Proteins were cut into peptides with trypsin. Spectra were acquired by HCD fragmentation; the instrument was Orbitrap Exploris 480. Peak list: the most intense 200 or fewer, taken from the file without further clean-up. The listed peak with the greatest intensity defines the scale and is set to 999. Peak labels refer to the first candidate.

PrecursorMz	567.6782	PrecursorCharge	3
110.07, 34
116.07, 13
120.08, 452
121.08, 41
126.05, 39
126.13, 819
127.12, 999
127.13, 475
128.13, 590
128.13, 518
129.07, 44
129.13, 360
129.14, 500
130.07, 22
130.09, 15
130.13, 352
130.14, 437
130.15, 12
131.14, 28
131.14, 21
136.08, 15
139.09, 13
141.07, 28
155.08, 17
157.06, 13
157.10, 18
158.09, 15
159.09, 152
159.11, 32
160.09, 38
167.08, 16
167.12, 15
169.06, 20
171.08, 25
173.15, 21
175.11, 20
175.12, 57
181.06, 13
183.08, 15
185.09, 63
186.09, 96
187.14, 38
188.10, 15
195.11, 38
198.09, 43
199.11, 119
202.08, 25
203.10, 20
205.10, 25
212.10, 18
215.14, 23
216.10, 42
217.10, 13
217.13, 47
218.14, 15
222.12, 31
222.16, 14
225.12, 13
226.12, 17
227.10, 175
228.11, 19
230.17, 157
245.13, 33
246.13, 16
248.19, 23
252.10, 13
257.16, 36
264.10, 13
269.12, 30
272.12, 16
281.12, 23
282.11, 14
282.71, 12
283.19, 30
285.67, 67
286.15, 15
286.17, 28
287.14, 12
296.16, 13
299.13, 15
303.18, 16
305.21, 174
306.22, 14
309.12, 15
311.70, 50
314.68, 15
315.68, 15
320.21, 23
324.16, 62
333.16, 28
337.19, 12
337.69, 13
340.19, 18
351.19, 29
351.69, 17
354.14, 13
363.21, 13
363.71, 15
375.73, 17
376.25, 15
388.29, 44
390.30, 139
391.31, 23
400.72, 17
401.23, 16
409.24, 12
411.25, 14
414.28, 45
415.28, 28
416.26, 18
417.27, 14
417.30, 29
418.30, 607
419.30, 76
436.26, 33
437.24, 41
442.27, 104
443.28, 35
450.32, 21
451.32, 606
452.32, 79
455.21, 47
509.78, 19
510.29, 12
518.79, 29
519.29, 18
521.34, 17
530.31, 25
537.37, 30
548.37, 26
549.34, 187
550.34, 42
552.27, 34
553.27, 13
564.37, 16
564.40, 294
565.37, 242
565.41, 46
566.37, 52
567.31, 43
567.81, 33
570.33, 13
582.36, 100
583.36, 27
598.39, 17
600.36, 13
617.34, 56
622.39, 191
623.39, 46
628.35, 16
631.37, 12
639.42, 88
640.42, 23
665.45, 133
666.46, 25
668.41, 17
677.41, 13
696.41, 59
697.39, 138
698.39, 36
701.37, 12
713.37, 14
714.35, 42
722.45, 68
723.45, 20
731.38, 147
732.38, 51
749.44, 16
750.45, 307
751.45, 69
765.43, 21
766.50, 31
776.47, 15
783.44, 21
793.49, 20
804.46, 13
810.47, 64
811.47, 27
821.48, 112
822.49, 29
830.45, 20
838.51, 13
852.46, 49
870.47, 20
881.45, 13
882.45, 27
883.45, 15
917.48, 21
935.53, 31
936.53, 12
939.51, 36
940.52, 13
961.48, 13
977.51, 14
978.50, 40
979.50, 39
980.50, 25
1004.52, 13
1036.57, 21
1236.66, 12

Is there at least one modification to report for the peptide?
Yes, list a TMTpro tag on the N-terminus and a TMTpro tag on K10.

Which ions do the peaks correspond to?
- 120.08: imm. F
- 121.08: imm. F iso1
- 126.13: tag reporter
- 127.12: tag reporter
- 127.13: tag reporter
- 128.13: tag reporter
- 128.13: tag reporter
- 129.13: tag reporter
- 129.14: tag reporter
- 130.13: tag reporter
- 130.14: tag reporter
- 130.15: tag reporter
- 131.14: tag reporter
- 131.14: tag reporter
- 158.09: int GQ-CO
- 175.11: int TT-CO
- 185.09: int TT-H2O
- 186.09: int GQ
- 187.14: int TL-CO
- 188.10: int NT-CO
- 198.09: int NT-H2O
- 203.10: int TT
- 205.10: int FG
- 215.14: int TL
- 216.10: int NT
- 269.12: int ANT-H2O
- 282.71: y2(2+)
- 287.14: int ANT
- 305.21: whole tag
- 306.22: whole tag iso1
- 333.16: int FGQ
- 390.30: a1
- 391.31: a1 iso1
- 418.30: b1
- 419.30: b1 iso1
- 451.32: y1
- 452.32: y1 iso1
- 537.37: a2
- 564.40: y2
- 565.37: b2
- 565.41: y2 iso1
- 566.37: b2 iso1
- 622.39: b3
- 623.39: b3 iso1
- 665.45: y3
- 666.46: y3 iso1
- 722.45: a4
- 723.45: a4 iso1
- 750.45: b4
- 751.45: b4 iso1
- 766.50: y4
- 793.49: a5
- 804.46: b5-NH3
- 821.48: b5
- 822.49: b5 iso1
- 935.53: b6
- 936.53: b6 iso1
- 1036.57: b7

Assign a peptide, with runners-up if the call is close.
[TMTpro]-IFGQANTTLK[TMTpro]
Est. probability: 0.99

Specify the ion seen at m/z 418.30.
m/z: 418.30 | Ion: b1 | Description: the first residue (I), charge 1+

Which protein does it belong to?
Long-chain-fatty-acid--CoA ligase 1 (ACSL1, P33121), residues 377 to 386.

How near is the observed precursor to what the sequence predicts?
Expected m/z 567.6779; deviation +0.6 ppm.

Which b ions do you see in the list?
b1, b2, b3, b4, b5, b6 and b7.